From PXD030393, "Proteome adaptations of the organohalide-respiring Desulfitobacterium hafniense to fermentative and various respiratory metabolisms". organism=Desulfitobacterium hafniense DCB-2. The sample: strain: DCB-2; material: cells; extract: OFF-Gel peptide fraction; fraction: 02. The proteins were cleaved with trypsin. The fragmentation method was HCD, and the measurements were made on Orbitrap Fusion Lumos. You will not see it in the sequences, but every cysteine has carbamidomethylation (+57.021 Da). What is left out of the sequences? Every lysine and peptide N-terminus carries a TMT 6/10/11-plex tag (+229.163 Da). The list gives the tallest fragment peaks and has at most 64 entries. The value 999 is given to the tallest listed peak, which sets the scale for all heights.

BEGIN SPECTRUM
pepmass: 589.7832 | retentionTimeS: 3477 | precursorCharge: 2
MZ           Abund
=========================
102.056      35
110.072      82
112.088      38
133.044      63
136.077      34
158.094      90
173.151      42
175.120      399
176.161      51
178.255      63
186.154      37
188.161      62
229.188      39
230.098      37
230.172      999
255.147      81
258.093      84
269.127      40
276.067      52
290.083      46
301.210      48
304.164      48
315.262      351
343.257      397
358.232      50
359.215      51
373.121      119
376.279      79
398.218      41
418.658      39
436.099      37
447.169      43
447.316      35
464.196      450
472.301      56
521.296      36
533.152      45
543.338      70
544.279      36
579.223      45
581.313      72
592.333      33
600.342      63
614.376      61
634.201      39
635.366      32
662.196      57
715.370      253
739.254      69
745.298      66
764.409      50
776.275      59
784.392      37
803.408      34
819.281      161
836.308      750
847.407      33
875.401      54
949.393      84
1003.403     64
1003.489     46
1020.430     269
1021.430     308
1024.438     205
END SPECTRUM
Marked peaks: {"175.12": "y1 +R", "304.16": "y2 +E", "464.20": "y3 +C", "579.22": "y4 +D", "739.25": "y5 +C", "836.31": "y6 +P", "418.66": "y6^2", "343.26": "b1 +L", "600.34": "b3 +PC", "715.37": "b4 +D", "875.40": "b5 +C", "158.09": "y1-17", "447.17": "y3-17", "819.28": "y6-17", "315.26": "a1", "847.41": "a5", "230.10": "internal PC-28", "258.09": "internal PC", "276.07": "internal CD", "290.08": "internal CE", "373.12": "internal PCD", "436.10": "internal CDC", "533.15": "internal PCDC", "662.20": "internal PCDCE", "102.06": "imm. E", "112.09": "imm. R-17", "133.04": "imm. C(cam)", "230.17": "whole tag"}
Top candidate: LPCDCER (99%)
Precursor error: +8.1 ppm; Explained intensity: 66%; Taxon: Desulfitobacterium hafniense